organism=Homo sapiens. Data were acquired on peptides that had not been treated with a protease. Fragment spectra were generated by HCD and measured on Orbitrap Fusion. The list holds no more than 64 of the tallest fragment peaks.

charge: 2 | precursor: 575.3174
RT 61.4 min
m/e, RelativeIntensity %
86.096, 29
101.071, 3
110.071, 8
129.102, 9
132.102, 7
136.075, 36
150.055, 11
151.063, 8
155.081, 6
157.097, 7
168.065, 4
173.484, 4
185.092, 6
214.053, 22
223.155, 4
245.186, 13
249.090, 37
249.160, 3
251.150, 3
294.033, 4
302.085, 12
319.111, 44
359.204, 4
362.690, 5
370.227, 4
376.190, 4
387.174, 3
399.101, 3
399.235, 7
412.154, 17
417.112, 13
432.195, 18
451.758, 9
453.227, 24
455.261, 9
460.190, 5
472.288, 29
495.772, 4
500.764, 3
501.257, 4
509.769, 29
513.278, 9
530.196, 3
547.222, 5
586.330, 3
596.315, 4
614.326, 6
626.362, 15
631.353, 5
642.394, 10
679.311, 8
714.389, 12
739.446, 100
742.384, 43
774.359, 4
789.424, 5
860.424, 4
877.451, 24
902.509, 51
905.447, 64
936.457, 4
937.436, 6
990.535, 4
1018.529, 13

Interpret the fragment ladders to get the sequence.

With a charge of 2+, the precursor at m/z 575.3174 amounts to 1148.620 Da as a neutral molecule.

The b series goes from the N-terminus, and its starting value is a proton (1.007):
b(n) 399.235: +398.228 = a stretch that the mass alone does not identify
b(n) 513.278: +114.043 = N
b(n) 614.326: +101.048 = T
b(n) 742.384: +128.058 = Q
b(n) 905.447: +163.063 = Y
b(n) 1018.529: +113.082 = L/I
Final b -> MH+ less water: 113.09 = L/I

What the steps support is [gap 398.228]NTQYLL; they leave the rest open. Read L as L or I.

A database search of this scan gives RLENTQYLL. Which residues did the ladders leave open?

The gap of 398.228 is RLE, calculated 398.228.
The peptide's calculated mass is 1148.619 Da.

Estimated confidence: confident, 99%
Ion assignments:
immonium L/I 86.096
immonium Q 101.071
y1 132.102
immonium Y 136.075
y2 245.186
b6-H2O(2+) 362.690
b3 399.235
b7(2+) 453.227
b8-H2O(2+) 500.764
b8-NH3(2+) 501.257
b8(2+) 509.769
b4 513.278
a5 586.330
b5-H2O 596.315
b5 614.326
a6 714.389
b6 742.384
a7 877.451
b7 905.447
a8 990.535
b8 1018.529
Likely also present: TM(+15.99)YPGLPSRL, 2+, precursor 575.80. Ions: b2 249.090, b3 412.154, y4 472.288, y6 642.394, b6 679.311, y7 739.446, y8 902.509